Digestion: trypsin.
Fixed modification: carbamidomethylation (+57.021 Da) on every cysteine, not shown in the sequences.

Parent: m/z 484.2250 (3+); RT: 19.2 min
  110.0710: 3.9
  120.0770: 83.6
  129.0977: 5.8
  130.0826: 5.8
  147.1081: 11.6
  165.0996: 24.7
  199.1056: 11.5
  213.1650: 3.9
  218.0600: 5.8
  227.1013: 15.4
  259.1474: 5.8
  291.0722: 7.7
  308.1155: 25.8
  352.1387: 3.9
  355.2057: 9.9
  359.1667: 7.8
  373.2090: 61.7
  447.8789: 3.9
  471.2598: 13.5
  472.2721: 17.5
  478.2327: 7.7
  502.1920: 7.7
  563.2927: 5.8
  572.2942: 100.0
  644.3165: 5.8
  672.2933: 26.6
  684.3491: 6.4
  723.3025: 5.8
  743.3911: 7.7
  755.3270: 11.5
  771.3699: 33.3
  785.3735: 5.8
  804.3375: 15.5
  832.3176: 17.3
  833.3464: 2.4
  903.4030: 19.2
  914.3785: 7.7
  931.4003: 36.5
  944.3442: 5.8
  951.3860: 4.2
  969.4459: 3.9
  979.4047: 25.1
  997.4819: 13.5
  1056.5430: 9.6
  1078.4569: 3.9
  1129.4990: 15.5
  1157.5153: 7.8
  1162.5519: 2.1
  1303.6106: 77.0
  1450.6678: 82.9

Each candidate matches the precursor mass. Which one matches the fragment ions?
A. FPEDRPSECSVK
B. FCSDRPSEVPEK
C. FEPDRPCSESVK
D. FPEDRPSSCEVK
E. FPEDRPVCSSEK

Choice B (FCSDRPSEVPEK). Ion types: b and y; matched: 2 for A, 10 for B, 2 for C, 2 for D and 2 for E.

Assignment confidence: firm, 99%
Peak identities: a1 at 120.0770, y1-17 at 130.0826, y1 at 147.1081, internal PE-28 at 199.1056, internal PE at 227.1013, b2 at 308.1155, y3-18 at 355.2057, internal SDR at 359.1667, y3 at 373.2090, y8(2+) at 471.2598, y4 at 472.2721, parent-18(3+) at 478.2327, y10-18(2+) at 563.2927, y10(2+) at 572.2942, b7-18 at 832.3176, b7-17 at 833.3464, b8 at 979.4047, y9 at 1056.5430, b9 at 1078.4569, b10-18 at 1157.5153, y11 at 1303.6106, parent at 1450.6678